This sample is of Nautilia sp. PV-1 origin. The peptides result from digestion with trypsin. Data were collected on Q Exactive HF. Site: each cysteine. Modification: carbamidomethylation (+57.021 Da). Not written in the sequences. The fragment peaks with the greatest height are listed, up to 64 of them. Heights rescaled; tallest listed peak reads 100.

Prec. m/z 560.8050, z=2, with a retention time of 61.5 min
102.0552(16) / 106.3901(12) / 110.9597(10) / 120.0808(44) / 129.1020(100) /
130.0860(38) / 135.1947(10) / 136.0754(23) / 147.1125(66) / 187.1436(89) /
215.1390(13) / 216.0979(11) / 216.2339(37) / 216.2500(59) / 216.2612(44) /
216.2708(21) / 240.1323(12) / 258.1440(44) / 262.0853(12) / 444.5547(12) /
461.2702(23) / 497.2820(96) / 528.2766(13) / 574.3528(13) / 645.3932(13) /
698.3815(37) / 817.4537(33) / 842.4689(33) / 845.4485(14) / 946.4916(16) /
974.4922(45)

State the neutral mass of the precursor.
By the relation M = (m/z − 1.00728) × 2, M is 1119.595 Da.

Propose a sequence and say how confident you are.
TLNM[Oxidation]ALSQVK
Confidence: fairly confident, 95%
Other possibilities: n/a

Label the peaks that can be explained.
y1 147.1125
y4 461.2702
y5 574.3528
y6 645.3932
b2 215.1390
b9 974.4922
y1-H2O 129.1020
y1-NH3 130.0860
y8-CH4SO 842.4689
a2 187.1436